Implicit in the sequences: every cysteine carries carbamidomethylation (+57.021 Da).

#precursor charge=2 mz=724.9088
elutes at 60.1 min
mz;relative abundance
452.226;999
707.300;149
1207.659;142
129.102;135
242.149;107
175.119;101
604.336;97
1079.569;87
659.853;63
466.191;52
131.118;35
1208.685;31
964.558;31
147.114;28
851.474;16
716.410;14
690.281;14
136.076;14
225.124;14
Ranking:
#1 IQKDINVAKYEK (prob. 90%)
Mass error: -0.3 ppm
Source protein: Probable efflux pump outer membrane protein TtgC (ttgC, Q88N32)
Location: 365-376
Explained peaks:
129.102: y1-H2O
136.076: imm Y
147.114: y1
225.124: b2-NH3
242.149: b2
604.336: y10++
659.853: y11-NH3++
851.474: y7
964.558: y8
1079.569: y9
1207.659: y10

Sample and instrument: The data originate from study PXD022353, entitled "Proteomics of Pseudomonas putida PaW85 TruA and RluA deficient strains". Sample organism: Pseudomonas putida KT2440. Sample conditions: strain: PaW85 (KT2440 isogenic); material: whole cells; genotype: wild type; medium: M9 glucose + casamino acids; time: mid-log phase. Proteolysis was carried out with trypsin. Run on LTQ Orbitrap XL.